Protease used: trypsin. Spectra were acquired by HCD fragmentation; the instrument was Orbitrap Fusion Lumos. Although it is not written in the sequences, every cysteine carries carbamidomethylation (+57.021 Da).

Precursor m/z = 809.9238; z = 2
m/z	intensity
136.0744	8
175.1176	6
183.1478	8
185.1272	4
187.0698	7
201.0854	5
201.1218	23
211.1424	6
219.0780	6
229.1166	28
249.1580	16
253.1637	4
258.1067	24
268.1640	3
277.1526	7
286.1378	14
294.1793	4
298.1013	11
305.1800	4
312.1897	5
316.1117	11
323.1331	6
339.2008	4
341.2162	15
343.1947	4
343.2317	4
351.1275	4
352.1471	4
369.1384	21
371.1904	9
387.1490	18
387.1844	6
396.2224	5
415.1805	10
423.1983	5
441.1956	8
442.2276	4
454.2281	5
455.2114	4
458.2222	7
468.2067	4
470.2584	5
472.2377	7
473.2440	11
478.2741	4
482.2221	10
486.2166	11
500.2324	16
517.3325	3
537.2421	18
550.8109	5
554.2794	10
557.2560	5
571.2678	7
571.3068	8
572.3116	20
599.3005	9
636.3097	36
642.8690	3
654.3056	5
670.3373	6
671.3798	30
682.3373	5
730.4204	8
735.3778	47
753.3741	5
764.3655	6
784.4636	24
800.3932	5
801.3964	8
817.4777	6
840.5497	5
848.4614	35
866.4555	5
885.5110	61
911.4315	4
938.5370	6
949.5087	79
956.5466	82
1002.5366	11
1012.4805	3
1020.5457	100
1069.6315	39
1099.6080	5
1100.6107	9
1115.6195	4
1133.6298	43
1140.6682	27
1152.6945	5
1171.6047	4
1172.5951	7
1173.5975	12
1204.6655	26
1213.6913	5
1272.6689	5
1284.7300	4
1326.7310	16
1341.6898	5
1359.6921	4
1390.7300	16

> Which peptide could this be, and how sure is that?
VEGEALATLVVNTM[Oxidation]R
How sure: 99%

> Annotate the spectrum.
y1 175.1176
int. AL 185.1272
int. EG 187.0698
int. EA 201.0854
a2 201.1218
b2 229.1166
int. GEA 258.1067
b3 286.1378
int. EGE-H2O 298.1013
int. EGE 316.1117
int. GEAL 371.1904
int. EGEA 387.1490
a4 387.1844
b4 415.1805
y3 423.1983
a5 458.2222
b5-H2O 468.2067
y4-CH4SO 473.2440
b5 486.2166
y4 537.2421
a6 571.3068
y5-CH4SO 572.3116
b6 599.3005
y5 636.3097
b7 670.3373
y6-CH4SO 671.3798
y6 735.3778
b8-H2O 753.3741
y7-CH4SO 784.4636
y7 848.4614
b9-H2O 866.4555
y8-CH4SO 885.5110
y8 949.5087
y9-CH4SO 956.5466
y9-H2O 1002.5366
y9 1020.5457
y10-CH4SO 1069.6315
y10-H2O 1115.6195
y10 1133.6298
y11-CH4SO 1140.6682
y11 1204.6655
y13-CH4SO 1326.7310
y13 1390.7300

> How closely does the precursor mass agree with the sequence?
m/z calculated: 809.9271. Resulting error: -4.0 ppm.

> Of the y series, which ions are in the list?
y1, y3, y4, y5, y6, y7, y8, y9, y10, y11 and y13.

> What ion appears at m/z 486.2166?
The signal at m/z 486.2166 is annotated b5: the first 5 residues (VEGEA), charge 1+.